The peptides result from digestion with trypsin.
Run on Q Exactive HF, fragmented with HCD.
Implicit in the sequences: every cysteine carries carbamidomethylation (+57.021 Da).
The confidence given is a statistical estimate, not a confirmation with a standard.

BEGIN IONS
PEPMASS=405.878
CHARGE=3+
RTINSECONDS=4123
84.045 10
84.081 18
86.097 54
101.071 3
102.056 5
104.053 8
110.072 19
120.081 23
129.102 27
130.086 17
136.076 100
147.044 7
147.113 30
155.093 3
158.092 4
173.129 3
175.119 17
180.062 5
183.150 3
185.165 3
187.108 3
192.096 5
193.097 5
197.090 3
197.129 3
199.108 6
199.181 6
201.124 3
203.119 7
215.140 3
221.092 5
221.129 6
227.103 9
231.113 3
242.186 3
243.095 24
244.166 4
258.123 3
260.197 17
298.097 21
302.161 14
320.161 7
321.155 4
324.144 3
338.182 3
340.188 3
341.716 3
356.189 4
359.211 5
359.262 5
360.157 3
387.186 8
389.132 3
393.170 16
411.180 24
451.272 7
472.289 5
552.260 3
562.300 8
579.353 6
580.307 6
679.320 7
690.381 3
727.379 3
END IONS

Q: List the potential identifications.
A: HCLPEGYVLK (confidence 99%)

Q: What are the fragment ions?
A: 136.08 imm. Y; 86.10 imm. L/I; 147.11 y1; 129.10 y1-H2O; 411.18 b3; 298.10 b2; 110.07 imm. H; 84.08 imm. K-NH3; 260.20 y2; 130.09 y1-NH3; 393.17 b3-H2O; 84.05 imm. E-H2O; 227.10 int(PE); 320.16 int(GYV); 579.35 y5; 199.11 int(PE-CO); 221.09 int(GY); 102.06 imm. E; 359.26 y3; 193.10 int(GY-CO); 197.09 b3-H2O^2+; 690.38 y6-H2O; 340.19 int(LPE); 242.19 y2-H2O